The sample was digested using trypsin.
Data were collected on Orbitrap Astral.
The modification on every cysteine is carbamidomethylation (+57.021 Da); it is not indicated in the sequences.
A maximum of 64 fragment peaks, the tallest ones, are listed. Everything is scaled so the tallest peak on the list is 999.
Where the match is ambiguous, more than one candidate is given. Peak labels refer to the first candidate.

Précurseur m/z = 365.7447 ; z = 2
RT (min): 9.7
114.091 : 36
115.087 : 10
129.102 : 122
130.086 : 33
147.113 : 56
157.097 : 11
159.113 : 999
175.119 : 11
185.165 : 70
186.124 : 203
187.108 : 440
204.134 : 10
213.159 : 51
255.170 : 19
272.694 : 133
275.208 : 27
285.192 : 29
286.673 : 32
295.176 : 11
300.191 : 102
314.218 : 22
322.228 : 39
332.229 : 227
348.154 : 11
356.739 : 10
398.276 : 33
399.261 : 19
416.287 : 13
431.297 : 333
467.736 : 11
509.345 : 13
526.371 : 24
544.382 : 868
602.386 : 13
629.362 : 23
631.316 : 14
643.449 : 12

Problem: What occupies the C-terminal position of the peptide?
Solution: K, lysine.

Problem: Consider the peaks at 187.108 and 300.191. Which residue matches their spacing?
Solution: Taking the difference yields 113.083, in agreement with leucine or isoleucine (L/I), residue mass 113.084.

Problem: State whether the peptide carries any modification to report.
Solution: No reportable modification.

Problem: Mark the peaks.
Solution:
* 129.102 = y1-H2O
* 130.086 = y1-NH3
* 147.113 = y1
* 157.097 = int. VG
* 159.113 = a2
* 185.165 = int. VL-CO
* 186.124 = int. GK
* 187.108 = b2
* 213.159 = int. VL
* 272.694 = y5++
* 275.208 = y2
* 285.192 = int. VGK
* 300.191 = b3
* 314.218 = y3-H2O
* 322.228 = y6++
* 332.229 = y3
* 356.739 = precursor-H2O++
* 398.276 = int. LVGK
* 399.261 = b4
* 431.297 = y4
* 544.382 = y5
* 643.449 = y6

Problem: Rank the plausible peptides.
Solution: SVLVGKK
Chance of being right: 99%

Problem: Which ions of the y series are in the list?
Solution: y1, y2, y3, y4, y5 and y6.

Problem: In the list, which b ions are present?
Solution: b2, b3 and b4.

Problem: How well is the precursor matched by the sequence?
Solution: From the calculated m/z, 365.7447, an error of 0.0 ppm follows.